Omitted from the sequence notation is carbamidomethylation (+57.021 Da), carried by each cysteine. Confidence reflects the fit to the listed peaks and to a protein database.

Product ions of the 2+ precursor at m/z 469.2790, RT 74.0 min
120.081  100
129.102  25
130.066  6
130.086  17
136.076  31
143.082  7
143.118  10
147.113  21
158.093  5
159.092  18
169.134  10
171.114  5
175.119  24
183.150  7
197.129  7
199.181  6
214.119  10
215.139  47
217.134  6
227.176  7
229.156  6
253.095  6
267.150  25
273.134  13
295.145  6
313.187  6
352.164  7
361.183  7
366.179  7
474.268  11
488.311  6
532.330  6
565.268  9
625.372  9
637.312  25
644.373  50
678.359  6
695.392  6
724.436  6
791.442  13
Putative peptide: [Carbamyl]-GLVHDLIK
Est. probability: 65%
Neutral mass: 936.543 Da
Ion assignments:
129.102 → y(1)-H2O
130.086 → y(1)-NH3
147.113 → y(1)
214.119 → b(2)
313.187 → b(3)
488.311 → y(4)
565.268 → b(5)
625.372 → y(5)
678.359 → b(6)
724.436 → y(6)
791.442 → b(7)

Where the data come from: The sample was taken from Sporothrix sp. Protease for the digest: trypsin. The instrument was Orbitrap Exploris 480, and the fragmentation method was HCD.